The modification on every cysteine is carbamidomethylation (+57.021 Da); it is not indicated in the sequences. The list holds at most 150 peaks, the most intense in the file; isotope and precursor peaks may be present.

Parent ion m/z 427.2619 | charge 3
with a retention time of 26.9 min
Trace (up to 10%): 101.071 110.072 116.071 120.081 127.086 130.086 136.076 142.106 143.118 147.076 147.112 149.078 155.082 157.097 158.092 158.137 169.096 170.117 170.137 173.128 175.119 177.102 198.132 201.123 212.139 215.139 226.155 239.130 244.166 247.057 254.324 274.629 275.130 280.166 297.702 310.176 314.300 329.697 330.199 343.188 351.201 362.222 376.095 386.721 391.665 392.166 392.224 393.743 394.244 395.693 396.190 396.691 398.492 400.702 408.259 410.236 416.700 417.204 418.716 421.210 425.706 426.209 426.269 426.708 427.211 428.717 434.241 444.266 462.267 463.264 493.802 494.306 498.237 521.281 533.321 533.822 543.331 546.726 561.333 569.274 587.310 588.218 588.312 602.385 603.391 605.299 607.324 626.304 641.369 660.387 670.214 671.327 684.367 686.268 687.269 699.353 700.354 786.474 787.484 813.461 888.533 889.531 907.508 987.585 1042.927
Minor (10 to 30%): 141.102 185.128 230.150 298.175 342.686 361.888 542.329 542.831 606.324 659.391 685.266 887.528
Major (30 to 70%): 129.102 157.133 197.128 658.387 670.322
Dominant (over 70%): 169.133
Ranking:
1. PVPVTKPVTVSR (confidence 99%)
Modified residues: none
Calculated monoisotopic mass: 1278.7660 Da
Error: -1.6 ppm
Matched intensity: 50%
Protein: Zinc finger protein 512B (ZNF512B, Q96KM6)
Organism: Homo sapiens
Observed mass: 1278.764 Da
Residues the ladder does not order: P1-V2, T9-S11
Ion assignments: y1-NH3 158.092; a2 169.133; a2 isotope 170.137; int(VT-CO) 173.128; y1 175.119; b2 197.128; b2 isotope 198.132; int(VT) 201.123; int(TK-H2O) 212.139; int(KP) 226.155; int(TK) 230.150; int(PVT-H2O) 280.166; int(PVT) 298.175; y6²⁺ 329.697; y6²⁺ isotope 330.199; y10³⁺ 361.888; y10³⁺ isotope 362.222; y7²⁺ 393.743; int(PVTK) 426.269; y8²⁺ 444.266; y4 462.267; y9²⁺ 493.802; y9²⁺ isotope 494.306; y10-H2O²⁺ 533.321; y10-H2O²⁺ isotope 533.822; y10²⁺ 542.329; y10²⁺ isotope 542.831; y10²⁺ 2nd isotope 543.331; y5 561.333; y6 658.387; y6 isotope 659.391; y7 786.474; y7 isotope 787.484; y8 887.528; y8 isotope 888.533; y8 2nd isotope 889.531

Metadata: organism=Homo sapiens. Experimental condition: method: label-free. The proteins were cleaved with trypsin. Fragmented by HCD.